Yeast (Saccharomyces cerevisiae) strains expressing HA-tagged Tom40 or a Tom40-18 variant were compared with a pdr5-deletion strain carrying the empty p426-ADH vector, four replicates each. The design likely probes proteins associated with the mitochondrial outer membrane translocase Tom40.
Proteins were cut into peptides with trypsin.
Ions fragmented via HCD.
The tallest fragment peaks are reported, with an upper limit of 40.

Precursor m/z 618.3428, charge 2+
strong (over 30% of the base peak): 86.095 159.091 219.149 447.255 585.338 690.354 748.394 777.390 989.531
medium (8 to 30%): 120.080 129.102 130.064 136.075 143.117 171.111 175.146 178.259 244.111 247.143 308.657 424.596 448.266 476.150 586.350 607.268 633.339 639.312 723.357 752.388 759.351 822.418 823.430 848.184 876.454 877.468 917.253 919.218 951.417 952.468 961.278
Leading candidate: VFLQYPEALR
Match confidence: fairly confident, 90%
PTMs: none | Share of listed intensity explained: 31% | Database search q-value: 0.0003
Fragment ions: 585.338 y5, 876.454 y7, 989.531 y8, 247.143 b2, 748.394 b6, 633.339 b5-H2O, 219.149 a2, 86.095 imm(L/I), 120.080 imm(F), 136.075 imm(Y)